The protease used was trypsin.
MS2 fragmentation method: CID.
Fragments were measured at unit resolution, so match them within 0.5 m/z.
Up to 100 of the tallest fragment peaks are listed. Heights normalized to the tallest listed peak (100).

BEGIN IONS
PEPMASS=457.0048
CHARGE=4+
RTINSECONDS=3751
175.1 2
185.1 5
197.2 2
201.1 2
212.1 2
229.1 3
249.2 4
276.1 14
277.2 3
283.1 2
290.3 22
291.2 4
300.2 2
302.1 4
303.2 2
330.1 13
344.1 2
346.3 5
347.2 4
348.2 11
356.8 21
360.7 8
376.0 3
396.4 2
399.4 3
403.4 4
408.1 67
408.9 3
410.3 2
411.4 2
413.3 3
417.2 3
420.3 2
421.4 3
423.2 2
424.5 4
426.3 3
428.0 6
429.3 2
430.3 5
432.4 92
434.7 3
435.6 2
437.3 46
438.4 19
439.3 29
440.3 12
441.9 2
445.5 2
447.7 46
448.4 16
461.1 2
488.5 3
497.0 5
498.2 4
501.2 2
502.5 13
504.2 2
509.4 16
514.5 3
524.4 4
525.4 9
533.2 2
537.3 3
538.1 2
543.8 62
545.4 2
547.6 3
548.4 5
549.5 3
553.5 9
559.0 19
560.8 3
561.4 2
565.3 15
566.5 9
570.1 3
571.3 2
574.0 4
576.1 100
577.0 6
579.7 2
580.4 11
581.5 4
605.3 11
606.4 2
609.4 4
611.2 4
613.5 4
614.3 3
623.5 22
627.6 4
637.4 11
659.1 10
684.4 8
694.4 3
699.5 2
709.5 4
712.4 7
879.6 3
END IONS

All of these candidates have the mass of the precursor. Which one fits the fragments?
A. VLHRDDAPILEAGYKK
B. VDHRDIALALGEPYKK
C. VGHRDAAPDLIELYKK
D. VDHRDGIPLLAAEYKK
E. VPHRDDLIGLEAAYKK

It is E, VPHRDDLIGLEAAYKK. Matched b and y ions stand at 13 for A, 14 for B, 9 for C, 15 for D and 28 for E.

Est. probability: 0.99
Marked peaks: 509.4: y4 | 580.4: y5 | 709.5: y6 | 879.6: y8 | 553.5: y10^2 | 408.1: y11^3 | 543.8: y14^3 | 576.1: y15^3 | 197.2: b2 | 605.3: b5 | 360.7: b6^2 | 502.5: b9^2 | 559.0: b10^2 | 623.5: b11^2 | 659.1: b12^2 | 581.5: y5 M+1 | 606.4: b5 M+1